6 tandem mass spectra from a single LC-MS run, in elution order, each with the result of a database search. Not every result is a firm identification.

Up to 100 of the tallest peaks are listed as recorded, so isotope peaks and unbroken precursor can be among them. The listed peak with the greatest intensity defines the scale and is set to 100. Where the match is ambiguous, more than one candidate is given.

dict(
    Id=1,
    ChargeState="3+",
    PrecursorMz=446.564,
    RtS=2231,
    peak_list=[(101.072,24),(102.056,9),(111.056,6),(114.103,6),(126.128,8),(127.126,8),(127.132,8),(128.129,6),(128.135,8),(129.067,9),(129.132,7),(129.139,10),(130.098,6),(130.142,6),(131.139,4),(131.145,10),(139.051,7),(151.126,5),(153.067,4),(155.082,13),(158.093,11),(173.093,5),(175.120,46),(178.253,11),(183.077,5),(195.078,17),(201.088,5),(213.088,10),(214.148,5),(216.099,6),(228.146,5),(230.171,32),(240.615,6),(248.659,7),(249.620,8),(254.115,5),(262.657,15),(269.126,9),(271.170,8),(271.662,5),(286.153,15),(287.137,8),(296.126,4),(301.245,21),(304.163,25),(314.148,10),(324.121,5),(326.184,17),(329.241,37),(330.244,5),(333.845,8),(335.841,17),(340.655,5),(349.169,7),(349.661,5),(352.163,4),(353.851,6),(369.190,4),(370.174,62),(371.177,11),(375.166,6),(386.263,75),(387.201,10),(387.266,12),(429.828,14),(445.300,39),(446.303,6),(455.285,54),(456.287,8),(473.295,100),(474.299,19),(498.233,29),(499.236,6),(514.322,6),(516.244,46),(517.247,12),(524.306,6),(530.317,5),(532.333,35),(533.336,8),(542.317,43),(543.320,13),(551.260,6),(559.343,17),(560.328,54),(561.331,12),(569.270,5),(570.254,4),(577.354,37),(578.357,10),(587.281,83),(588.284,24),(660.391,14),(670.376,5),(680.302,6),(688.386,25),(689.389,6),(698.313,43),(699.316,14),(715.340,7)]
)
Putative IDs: unknown

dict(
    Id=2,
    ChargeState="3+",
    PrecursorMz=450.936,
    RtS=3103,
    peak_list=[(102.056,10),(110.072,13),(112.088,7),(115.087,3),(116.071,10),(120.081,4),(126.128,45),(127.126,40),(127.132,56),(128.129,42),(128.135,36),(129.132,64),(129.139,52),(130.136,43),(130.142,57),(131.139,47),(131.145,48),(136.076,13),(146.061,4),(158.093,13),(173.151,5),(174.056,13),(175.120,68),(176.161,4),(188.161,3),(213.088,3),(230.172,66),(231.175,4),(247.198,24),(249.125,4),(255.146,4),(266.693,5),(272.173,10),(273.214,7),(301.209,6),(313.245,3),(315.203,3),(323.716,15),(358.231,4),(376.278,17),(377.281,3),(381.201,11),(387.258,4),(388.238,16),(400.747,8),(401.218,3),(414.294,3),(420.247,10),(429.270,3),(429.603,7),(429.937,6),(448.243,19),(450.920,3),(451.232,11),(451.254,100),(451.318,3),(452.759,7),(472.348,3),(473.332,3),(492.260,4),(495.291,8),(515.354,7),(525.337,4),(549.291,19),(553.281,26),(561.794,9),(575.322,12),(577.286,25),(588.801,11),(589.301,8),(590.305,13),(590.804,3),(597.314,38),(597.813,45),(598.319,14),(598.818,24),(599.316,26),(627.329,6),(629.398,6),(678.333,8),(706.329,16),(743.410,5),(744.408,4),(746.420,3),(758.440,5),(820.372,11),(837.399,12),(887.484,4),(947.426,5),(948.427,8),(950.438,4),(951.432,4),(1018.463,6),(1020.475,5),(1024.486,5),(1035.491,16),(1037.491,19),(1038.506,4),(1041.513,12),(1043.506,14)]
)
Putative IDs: unidentified

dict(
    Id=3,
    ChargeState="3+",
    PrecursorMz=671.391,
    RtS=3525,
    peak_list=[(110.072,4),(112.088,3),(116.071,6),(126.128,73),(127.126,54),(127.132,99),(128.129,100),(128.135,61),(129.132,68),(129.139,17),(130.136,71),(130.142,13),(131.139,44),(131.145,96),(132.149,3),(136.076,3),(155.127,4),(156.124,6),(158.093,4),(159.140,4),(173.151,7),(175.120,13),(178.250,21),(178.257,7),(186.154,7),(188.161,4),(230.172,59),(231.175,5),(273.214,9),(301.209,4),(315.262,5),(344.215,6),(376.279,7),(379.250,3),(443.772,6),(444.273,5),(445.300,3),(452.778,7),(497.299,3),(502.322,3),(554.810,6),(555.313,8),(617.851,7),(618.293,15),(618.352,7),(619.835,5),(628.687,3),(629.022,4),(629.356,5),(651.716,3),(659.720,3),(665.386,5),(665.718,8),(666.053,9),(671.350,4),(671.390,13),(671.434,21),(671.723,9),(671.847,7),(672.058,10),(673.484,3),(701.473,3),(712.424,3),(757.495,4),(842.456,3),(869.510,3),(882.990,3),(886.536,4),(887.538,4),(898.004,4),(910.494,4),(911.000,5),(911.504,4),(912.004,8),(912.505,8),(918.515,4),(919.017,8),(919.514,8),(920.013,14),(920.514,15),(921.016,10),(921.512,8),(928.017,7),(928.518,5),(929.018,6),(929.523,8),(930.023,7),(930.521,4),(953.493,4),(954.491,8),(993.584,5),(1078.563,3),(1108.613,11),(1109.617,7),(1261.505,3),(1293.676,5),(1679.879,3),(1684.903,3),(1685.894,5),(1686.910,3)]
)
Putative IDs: unknown

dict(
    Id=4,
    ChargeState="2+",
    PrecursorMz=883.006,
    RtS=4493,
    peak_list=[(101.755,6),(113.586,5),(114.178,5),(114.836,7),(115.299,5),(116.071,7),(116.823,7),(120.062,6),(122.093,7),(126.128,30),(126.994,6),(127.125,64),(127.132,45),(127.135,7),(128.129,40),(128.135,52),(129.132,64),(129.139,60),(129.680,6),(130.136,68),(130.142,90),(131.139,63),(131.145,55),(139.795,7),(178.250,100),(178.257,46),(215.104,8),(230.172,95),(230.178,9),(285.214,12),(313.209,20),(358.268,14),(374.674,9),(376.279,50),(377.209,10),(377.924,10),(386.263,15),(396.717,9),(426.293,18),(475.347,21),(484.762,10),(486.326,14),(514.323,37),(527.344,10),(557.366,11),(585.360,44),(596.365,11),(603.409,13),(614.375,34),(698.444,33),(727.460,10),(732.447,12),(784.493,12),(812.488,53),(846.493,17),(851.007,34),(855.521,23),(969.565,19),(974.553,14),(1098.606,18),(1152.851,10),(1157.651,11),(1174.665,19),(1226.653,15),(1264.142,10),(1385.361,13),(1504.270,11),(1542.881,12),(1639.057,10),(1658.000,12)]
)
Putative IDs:
1. (+229.16)-M(+15.99)LTSLQNEQVK(+229.16) (confidence 0.98)
Mods: a TMT 6/10/11-plex tag on the N-terminus, oxidation on M1 and a TMT 6/10/11-plex tag on K11; Cleavages seen: 8 of 10; Protein match: tRNA/rRNA methyltransferase (SpoU) (Dhaf_0218, B8FZK3)
Peak annotations: y1 +K(+229.16) 376.279 | y2 +V 475.347 | y3 +Q 603.409 | y4 +E 732.447 | y5 +N 846.493 | y6 +Q 974.553 | y8 +SL 1174.665 | b1 +(+229.16)-M(+15.99) 377.209 | y1-H2O 358.268 | y8-NH3 1157.651 | b2-CH4SO 426.293 | b3-CH4SO 527.344 | b4-CH4SO 614.375 | b5-CH4SO 727.460 | b6-CH4SO 855.521 | b7-CH4SO 969.565 | b8-CH4SO 1098.606 | p-CH4SO++ 851.007 | cleaved tag 230.172 | reporter ion 126.128 | reporter ion 127.125 | reporter ion 127.132 | reporter ion 127.135 | reporter ion 128.129 | reporter ion 128.135 | reporter ion 129.132 | reporter ion 129.139 | reporter ion 130.136 | reporter ion 130.142 | reporter ion 131.139 | reporter ion 131.145

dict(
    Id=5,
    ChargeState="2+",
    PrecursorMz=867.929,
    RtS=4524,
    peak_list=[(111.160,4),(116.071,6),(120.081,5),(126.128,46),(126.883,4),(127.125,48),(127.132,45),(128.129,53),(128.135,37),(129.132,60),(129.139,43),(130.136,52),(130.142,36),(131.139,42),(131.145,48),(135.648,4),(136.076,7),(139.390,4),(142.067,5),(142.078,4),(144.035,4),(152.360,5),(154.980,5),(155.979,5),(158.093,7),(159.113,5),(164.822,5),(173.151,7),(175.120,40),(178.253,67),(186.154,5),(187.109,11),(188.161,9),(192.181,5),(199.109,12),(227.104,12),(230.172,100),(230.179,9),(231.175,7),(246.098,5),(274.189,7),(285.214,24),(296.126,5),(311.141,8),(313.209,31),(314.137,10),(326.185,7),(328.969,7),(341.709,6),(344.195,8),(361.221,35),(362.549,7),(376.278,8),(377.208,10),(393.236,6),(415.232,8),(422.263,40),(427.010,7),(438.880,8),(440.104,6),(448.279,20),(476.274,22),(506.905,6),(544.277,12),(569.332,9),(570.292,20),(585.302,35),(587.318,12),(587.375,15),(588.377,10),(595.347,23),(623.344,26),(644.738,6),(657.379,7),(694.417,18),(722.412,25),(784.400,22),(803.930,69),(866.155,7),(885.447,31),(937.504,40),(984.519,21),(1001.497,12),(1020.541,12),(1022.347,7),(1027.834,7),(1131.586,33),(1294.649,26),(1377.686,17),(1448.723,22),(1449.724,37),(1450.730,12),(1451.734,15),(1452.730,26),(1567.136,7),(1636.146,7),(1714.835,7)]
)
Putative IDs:
1. (+229.16)-M(+15.99)YFVTGGM(+15.99)PESVR (confidence 0.80)
Peak annotations: y1 +R 175.120 | y2 +V 274.189 | y3 +S 361.221 | y5 +PE 587.318 | b1 +(+229.16)-M(+15.99) 377.208 | b7 1001.497 | y1-NH3 158.093 | y3-NH3 344.195 | y5-NH3 570.292 | y8-CH4SO 784.400 | y9-CH4SO 885.447 | y10-CH4SO 984.519 | y11-CH4SO 1131.586 | y12-CH4SO 1294.649 | b2-CH4SO 476.274 | b3-CH4SO 623.344 | b4-CH4SO 722.412 | b7-CH4SO 937.504 | immonium F 120.081 | immonium Y 136.076 | cleaved tag 230.172 | reporter ion 126.128 | reporter ion 127.125 | reporter ion 127.132 | reporter ion 128.129 | reporter ion 128.135 | reporter ion 129.132 | reporter ion 129.139 | reporter ion 130.136 | reporter ion 130.142 | reporter ion 131.139 | reporter ion 131.145 | cleaved tag isotope 231.175

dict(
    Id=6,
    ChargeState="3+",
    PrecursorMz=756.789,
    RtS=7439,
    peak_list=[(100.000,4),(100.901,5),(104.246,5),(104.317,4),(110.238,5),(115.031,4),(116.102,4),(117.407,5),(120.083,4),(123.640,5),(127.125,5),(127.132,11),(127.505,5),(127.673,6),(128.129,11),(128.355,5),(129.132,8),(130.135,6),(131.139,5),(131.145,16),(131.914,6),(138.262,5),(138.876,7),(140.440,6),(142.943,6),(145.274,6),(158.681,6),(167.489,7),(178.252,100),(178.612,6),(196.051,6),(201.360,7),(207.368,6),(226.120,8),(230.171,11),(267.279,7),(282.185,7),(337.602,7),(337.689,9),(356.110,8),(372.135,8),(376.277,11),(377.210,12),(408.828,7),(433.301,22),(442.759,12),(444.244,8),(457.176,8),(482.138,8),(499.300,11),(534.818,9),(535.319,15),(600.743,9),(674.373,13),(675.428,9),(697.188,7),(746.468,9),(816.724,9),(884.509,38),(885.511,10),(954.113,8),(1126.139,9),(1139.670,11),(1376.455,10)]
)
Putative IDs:
1. (+229.16)-VSGNSPIIAALAQAAELGK(+229.16) (confidence 0.90)
Mods: a TMT 6/10/11-plex tag on the N-terminus and a TMT 6/10/11-plex tag on K19; Cleavages seen: 7 of 18; Protein match: Polyphosphate kinase (ppk, B8FS05)
Peak annotations: y1 +K(+229.16) 376.277 | y2 +G 433.301 | y4 +EL 675.428 | y5 +A 746.468 | b5 674.373 | b7 +PI 884.509 | b10 +IAA 1139.670 | cleaved tag 230.171 | reporter ion 127.125 | reporter ion 127.132 | reporter ion 128.129 | reporter ion 129.132 | reporter ion 130.135 | reporter ion 131.139 | reporter ion 131.145 | b7 isotope 885.511

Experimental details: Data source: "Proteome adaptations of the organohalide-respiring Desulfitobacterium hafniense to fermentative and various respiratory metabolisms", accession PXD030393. Organism of origin: Desulfitobacterium hafniense DCB-2. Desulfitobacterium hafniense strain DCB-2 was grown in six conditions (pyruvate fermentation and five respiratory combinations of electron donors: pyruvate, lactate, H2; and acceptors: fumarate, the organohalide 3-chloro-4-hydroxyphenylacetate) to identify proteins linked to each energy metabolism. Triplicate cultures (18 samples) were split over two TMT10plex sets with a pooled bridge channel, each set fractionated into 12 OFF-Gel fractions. Experimental condition: strain: DCB-2; material: cells; extract: OFF-Gel peptide fraction; fraction: 07. The proteins were cleaved with trypsin. Which instrument and fragmentation? Orbitrap Fusion Lumos and HCD.